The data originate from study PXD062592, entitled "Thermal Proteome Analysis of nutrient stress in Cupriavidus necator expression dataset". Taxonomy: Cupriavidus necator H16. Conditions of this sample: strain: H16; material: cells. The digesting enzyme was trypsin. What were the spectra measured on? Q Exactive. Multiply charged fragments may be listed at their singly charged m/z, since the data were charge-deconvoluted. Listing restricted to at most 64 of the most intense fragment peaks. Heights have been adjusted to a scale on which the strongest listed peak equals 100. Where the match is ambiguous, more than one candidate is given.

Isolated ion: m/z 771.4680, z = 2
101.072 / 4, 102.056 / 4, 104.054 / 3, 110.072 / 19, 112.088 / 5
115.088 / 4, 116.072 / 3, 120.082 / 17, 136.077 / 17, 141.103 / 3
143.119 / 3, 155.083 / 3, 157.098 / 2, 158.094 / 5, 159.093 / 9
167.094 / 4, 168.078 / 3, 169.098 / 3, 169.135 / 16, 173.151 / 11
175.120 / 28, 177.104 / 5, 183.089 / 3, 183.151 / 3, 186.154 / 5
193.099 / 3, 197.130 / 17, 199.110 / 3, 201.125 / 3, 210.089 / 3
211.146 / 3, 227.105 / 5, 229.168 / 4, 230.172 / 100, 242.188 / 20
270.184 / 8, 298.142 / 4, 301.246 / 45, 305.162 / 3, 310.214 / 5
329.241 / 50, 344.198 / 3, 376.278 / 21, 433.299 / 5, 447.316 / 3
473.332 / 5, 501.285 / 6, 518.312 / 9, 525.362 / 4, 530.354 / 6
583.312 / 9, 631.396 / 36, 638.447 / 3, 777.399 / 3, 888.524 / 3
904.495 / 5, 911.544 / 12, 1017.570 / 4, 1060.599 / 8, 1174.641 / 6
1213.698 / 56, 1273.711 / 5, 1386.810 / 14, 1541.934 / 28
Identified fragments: 175.120 (y1); 518.312 (y4); 631.396 (y5); 904.495 (y8); 1017.570 (y9); 1213.698 (y11); 329.241 (b1); 525.362 (b3); 638.447 (b4); 911.544 (b7); 158.094 (y1-NH3); 305.162 (y2-NH3); 501.285 (y4-NH3); 301.246 (a1); 1541.934 (precursor); 310.214 (internal-PVL); 344.198 (internal-PVF); 583.312 (internal-PVLASD); 112.088 (immonium R-NH3); 120.082 (immonium F); 230.172 (intact tag)
Peptide call: (tmt)-VPVLASDIPVFR [99%]
Modified residues: a TMT 6/10/11-plex tag on the N-terminus; Monoisotopic mass: 1540.9180 Da; Cleavages seen: 6 of 11; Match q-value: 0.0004; Protein: Glycosyltransferase (H16_A2901, Q0K7P4); Location: 933-944; Organism: Cupriavidus necator; Precursor neutral mass: 1540.921 Da